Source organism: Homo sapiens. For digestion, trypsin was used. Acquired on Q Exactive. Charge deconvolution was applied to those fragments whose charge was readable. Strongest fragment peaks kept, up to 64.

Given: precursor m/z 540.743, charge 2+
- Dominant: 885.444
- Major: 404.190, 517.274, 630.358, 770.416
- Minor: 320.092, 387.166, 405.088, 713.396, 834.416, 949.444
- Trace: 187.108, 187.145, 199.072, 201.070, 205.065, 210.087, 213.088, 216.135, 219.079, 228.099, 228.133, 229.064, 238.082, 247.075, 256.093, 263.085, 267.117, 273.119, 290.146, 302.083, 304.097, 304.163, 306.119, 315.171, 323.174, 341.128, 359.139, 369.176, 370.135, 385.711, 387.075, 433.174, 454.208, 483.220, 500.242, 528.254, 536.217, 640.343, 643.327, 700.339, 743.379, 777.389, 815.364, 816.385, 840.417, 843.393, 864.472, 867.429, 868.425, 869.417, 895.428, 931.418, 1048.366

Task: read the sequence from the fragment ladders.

In neutral form, the 2+ precursor at m/z 540.743 has a mass of 1079.471 Da.

From a start of water plus a proton (19.018), the y ions read from the C-terminal end:
y2 290.146: +271.128 = perhaps D + R (order unknown)
y3 404.190: +114.044 = N
y4 517.274: +113.084 = L/I
y5 630.358: +113.084 = L/I
y6 777.389: +147.031 = M(+15.99)
y7 834.416: +57.027 = G
y8 949.444: +115.028 = tentatively D
Whole peptide (MH+) minus the last y ion: 131.03 = M

b ladder from the N-terminus, baseline proton = 1.007:
b2 247.075: +246.068 = perhaps D + M (order unknown)
b3 304.097: +57.022 = G

Result: M[gap 115.028]GM[Oxidation]LLN[gap 271.128], incomplete where a mass is shown. L stands for leucine or isoleucine, which have the same mass.

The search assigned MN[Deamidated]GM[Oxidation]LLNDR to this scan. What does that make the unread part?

115.028 = N[Deamidated] (calculated 115.027)
271.128 = DR (calculated 271.128)
Calculated mass 1079.474 Da; observed 1079.471 Da.

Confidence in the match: secure
Fragment ions:
205.065: int(GM[Oxidation])
219.079: a2
228.133: int(LN)
229.064: b2-H2O
247.075: b2
273.119: y2-NH3
290.146: y2
304.097: b3
320.092: int(N[Deamidated]GM[Oxidation])
387.166: y3-NH3
404.190: y3
433.174: int(N[Deamidated]GM[Oxidation]L)
500.242: y4-NH3
517.274: y4
630.358: y5
713.396: y6-CH4SO
770.416: y7-CH4SO
777.389: y6
834.416: y7
885.444: y8-CH4SO
949.444: y8